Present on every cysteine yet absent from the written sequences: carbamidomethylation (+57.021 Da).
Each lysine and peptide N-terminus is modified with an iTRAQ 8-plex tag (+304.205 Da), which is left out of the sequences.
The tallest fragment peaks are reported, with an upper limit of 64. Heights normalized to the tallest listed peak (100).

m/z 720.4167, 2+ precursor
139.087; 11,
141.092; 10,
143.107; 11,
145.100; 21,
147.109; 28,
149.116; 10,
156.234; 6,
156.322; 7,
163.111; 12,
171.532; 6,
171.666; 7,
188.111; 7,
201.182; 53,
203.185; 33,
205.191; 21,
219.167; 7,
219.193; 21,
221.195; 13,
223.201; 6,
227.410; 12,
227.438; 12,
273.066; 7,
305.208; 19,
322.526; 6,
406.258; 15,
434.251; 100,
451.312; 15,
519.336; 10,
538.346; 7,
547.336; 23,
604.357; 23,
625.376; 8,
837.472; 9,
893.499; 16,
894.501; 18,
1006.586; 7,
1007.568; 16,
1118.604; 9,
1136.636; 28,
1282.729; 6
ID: ELGPNSSK (confidence 0.99)
Mods: only the fixed ones | Molecular formula: C48[13C]14H106N16[15N]2O20 | Calculated monoisotopic mass: 1438.8241 Da | Mass error: -3.7 ppm | Bond coverage: 6 of 7
Peak annotations:
139.087; 11 unknown,
141.092; 10 unknown,
143.107; 11 unknown,
145.100; 21 unknown,
147.109; 28 unknown,
149.116; 10 unknown,
156.234; 6 unknown,
156.322; 7 unknown,
163.111; 12 unknown,
171.532; 6 unknown,
171.666; 7 unknown,
188.111; 7 unknown,
201.182; 53 unknown,
203.185; 33 unknown,
205.191; 21 unknown,
219.167; 7 unknown,
219.193; 21 unknown,
221.195; 13 unknown,
223.201; 6 unknown,
227.410; 12 unknown,
227.438; 12 unknown,
273.066; 7 unknown,
305.208; 19 cleaved tag,
322.526; 6 unknown,
406.258; 15 a1,
434.251; 100 b1,
451.312; 15 y1,
519.336; 10 a2,
538.346; 7 y2,
547.336; 23 b2,
604.357; 23 b3,
625.376; 8 y3,
837.472; 9 unknown,
893.499; 16 y6,
894.501; 18 unknown,
1006.586; 7 y7,
1007.568; 16 unknown,
1118.604; 9 unknown,
1136.636; 28 unknown,
1282.729; 6 unknown

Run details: Sample source (organism): Capra hircus. Experimental condition: strain: Anhui white goat; material: ovary; itraq mix: prepubertal and pubertal ovaries. The sample was digested using trypsin. Note that the instrument was Q Exactive HF.